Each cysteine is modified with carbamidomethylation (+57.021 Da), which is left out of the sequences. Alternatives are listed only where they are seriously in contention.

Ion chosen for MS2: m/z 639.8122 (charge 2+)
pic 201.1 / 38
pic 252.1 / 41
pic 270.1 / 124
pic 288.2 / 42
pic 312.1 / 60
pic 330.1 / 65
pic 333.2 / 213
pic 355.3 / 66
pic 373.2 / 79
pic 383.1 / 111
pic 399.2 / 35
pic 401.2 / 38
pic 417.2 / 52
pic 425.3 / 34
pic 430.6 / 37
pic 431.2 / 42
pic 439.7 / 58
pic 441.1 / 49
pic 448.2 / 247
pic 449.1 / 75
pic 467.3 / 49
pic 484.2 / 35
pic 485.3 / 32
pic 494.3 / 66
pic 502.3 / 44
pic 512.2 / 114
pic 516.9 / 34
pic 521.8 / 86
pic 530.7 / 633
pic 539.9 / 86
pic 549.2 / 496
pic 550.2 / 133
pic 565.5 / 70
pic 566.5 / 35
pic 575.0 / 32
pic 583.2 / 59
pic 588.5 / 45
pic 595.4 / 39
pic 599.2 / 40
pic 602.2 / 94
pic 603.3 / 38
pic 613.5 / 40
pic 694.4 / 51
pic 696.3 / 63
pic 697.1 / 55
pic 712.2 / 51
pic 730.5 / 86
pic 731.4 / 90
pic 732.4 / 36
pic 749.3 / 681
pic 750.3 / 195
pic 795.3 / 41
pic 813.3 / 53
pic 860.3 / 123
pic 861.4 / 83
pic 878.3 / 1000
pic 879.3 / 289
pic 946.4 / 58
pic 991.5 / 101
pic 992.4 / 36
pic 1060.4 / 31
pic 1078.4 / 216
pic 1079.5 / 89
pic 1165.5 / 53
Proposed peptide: LSSIEEATDSAR
ID confidence: almost certain
Elemental formula: C51H87N15O23
Calculated monoisotopic mass: 1277.6099 Da
Precursor mass error: -0.1 ppm
Matched intensity: 78%
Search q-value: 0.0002
Order taken from the database: E6-A7, S10-R12
Ions assigned: 201.1 (b2), 270.1 (b3-18), 288.2 (b3), 333.2 (y3), 373.2 (a4), 383.1 (b4-18), 401.2 (b4), 439.7 (y8^2), 448.2 (y4), 449.1 (y4 isotope), 502.3 (a5), 512.2 (b5-18), 530.7 (y10-18^2), 539.9 (y10^2), 549.2 (y5), 550.2 (y5 isotope), 583.2 (y11^2), 602.2 (y6-18), 730.5 (b7), 749.3 (y7), 750.3 (y7 isotope), 813.3 (b8-18), 860.3 (y8-18), 878.3 (y8), 879.3 (y8 isotope), 946.4 (b9), 991.5 (y9), 992.4 (y9 isotope), 1060.4 (y10-18), 1078.4 (y10), 1079.5 (y10 isotope), 1165.5 (y11)

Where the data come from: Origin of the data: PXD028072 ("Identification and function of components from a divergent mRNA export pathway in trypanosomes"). The biological source of the sample is Trypanosoma cruzi Dm28c. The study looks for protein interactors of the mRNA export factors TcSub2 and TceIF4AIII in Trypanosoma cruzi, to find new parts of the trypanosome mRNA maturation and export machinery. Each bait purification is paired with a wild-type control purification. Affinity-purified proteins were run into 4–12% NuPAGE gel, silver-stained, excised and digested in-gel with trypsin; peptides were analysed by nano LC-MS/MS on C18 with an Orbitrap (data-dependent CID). The sample: strain: Dm28c; genotype: wild type. Proteolysis: trypsin. The measurements were made on LTQ Orbitrap XL ETD. Fragments were measured at unit resolution, so match them within 0.5 m/z.